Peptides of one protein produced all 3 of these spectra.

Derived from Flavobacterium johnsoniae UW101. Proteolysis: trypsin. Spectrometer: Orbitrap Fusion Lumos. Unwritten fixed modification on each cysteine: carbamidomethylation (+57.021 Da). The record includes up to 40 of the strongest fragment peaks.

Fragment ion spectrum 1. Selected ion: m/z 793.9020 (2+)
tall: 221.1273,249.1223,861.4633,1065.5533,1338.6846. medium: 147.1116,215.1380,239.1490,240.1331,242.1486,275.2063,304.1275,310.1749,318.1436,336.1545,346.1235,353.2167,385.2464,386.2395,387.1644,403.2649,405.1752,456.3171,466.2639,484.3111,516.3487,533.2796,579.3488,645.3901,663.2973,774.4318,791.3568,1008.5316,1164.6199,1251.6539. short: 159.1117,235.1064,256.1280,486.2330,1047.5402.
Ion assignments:
147.1116 y1
275.2063 y2
403.2649 y3
516.3487 y4
645.3901 y5
774.4318 y6
861.4633 y7
1008.5316 y8
1065.5533 y9
533.2796 y9++
1164.6199 y10
1251.6539 y11
1338.6846 y12
249.1223 b2
336.1545 b3
386.2395 y3-NH3
1047.5402 y9-H2O
318.1436 b3-H2O
405.1752 b4-H2O
221.1273 a2
235.1064 FS internal
242.1486 LQ internal
346.1235 SEE internal
Sequence: TFSSVGFSEELQKK, probability 99%

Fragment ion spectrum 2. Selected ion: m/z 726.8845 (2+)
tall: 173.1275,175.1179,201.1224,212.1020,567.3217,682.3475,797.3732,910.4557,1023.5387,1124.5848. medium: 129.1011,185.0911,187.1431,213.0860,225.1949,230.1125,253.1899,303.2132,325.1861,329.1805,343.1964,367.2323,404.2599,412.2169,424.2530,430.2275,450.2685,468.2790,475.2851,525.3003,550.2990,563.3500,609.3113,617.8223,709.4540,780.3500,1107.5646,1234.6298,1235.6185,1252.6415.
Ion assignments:
175.1179 y1
303.2132 y2
404.2599 y3
567.3217 y4
682.3475 y5
797.3732 y6
910.4557 y7
1023.5387 y8
1124.5848 y9
1252.6415 y10
201.1224 b2
329.1805 b3
430.2275 b4
550.2990 y4-NH3
780.3500 y6-NH3
1107.5646 y9-NH3
1234.6298 y10-H2O
1235.6185 y10-NH3
617.8223 y10-H2O++
412.2169 b4-H2O
525.3003 b5-H2O
173.1275 a2
212.1020 QT-H2O internal
230.1125 QT internal
325.1861 LQT-H2O internal
343.1964 LQT internal
Sequence: SLQTLIDDYTKR, probability 99%

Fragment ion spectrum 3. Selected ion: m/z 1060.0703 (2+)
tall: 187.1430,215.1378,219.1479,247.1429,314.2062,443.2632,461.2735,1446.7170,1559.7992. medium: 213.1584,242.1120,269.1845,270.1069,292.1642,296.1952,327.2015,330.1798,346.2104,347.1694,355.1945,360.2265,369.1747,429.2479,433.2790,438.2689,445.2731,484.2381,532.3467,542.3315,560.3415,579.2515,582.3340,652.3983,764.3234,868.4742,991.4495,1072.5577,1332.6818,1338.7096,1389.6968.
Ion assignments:
438.2689 y3
652.3983 y5
868.4742 y7
1072.5577 y9
1332.6818 y11
1389.6968 y12
1446.7170 y13
1559.7992 y14
215.1378 b2
314.2062 b3
461.2735 b4
560.3415 b5
1338.7096 b13
296.1952 b3-H2O
443.2632 b4-H2O
542.3315 b5-H2O
187.1430 a2
433.2790 a4
532.3467 a5
213.1584 LV internal
219.1479 VF-CO internal
247.1429 VF internal
292.1642 YK internal
327.2015 VIGG internal
346.2104 VFV internal
360.2265 LVF internal
Sequence: TLVFVIGGPYGFSETIYKK, probability 99%

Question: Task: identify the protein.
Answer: Ribosomal RNA large subunit methyltransferase H (rlmH, A5FE53).

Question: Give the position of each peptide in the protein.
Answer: SLQTLIDDYTKR (15-26), TFSSVGFSEELQKK (79-92), TLVFVIGGPYGFSETIYKK (99-117).

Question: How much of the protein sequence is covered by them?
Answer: Sequence coverage is 29% (45 of 157 residues).